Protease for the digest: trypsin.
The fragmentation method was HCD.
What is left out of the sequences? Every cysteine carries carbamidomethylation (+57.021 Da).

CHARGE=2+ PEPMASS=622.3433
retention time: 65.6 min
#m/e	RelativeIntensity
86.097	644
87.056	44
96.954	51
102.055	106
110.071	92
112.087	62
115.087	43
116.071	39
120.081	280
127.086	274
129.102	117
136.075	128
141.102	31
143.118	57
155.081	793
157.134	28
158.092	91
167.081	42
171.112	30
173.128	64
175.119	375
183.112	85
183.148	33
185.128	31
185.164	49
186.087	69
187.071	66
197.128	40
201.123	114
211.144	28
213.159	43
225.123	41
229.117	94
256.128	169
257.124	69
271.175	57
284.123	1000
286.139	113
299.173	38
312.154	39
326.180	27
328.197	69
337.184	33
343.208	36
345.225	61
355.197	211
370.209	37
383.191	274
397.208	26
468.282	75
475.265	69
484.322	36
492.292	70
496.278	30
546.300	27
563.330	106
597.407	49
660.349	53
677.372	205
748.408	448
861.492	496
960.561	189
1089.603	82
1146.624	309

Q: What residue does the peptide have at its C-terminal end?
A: That is arginine (R).

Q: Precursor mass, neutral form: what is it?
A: 1242.672 Da, obtained as 2 × (m/z − 1.00728).

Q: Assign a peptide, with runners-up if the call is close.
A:
  PGEVLANAFGLR [secure]

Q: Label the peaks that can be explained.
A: 86.097 immonium L/I, 87.056 immonium N, 102.055 immonium E, 112.087 immonium R-NH3, 120.081 immonium F, 127.086 a2, 143.118 int(GL-CO), 155.081 b2, 157.134 int(LA-CO), 158.092 y1-NH3, 171.112 int(GL), 175.119 y1, 185.128 int(LA), 185.164 int(VL-CO), 186.087 int(AN), 187.071 int(GE), 201.123 int(EV-CO), 213.159 int(VL), 229.117 int(EV), 256.128 a3, 257.124 int(ANA), 271.175 y2-NH3, 284.123 b3, 286.139 int(GEV), 299.173 int(LAN), 328.197 y3-NH3, 345.225 y3, 355.197 a4, 370.209 int(LANA), 383.191 b4, 468.282 a5, 475.265 y4-NH3, 492.292 y4, 496.278 b5, 546.300 y5-NH3, 563.330 y5, 660.349 y6-NH3, 677.372 y6, 748.408 y7, 861.492 y8, 960.561 y9, 1089.603 y10, 1146.624 y11

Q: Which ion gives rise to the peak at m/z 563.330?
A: m/z 563.330 represents y5, namely the last 5 residues (AFGLR), charge 1+.

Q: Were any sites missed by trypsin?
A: The peptide contains none.

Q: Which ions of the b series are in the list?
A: b2, b3, b4 and b5.

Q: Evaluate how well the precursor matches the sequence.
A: Error in ppm: 0.0 (calculated m/z 622.3433).